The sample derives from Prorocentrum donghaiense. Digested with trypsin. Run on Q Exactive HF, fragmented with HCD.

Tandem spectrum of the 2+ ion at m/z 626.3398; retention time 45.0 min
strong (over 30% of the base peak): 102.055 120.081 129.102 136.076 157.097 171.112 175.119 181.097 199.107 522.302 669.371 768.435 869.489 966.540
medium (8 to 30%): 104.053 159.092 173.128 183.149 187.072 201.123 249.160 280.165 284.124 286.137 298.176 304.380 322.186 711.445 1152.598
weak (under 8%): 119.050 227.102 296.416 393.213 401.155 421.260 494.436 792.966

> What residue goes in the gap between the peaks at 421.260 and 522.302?
The peaks are 101.042 apart, matching threonine (T) with residue mass 101.048.

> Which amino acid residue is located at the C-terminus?
Arginine, i.e. R.

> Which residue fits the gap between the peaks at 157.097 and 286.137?
The separation is 129.040, consistent with glutamate (E) at residue mass 129.043.

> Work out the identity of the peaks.
102.055,imm(E)
120.081,imm(F)
129.102,a2
157.097,b2
171.112,int(PT-CO)
173.128,int(TV-CO)
175.119,y1
181.097,int(PT-H2O)
187.072,int(GE)
199.107,int(PT)
201.123,int(TV)
227.102,int(EP)
280.165,int(PTV-H2O)
284.124,int(GEP)
286.137,b3
298.176,int(PTV)
322.186,y2
421.260,y3
522.302,y4
669.371,y5
768.435,y6
869.489,y7
966.540,y8
1152.598,y10

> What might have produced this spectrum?
  VGEPTVFTVFR (almost certain, 99%)

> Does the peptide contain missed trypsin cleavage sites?
Zero.

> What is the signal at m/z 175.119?
The ion y1 gives the peak at m/z 175.119; it corresponds to the last residue (R), charge 1+.

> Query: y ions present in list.
y1, y2, y3, y4, y5, y6, y7, y8 and y10.

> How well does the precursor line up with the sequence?
The theoretical value, m/z 626.3402, yields a relative error of -0.7 ppm.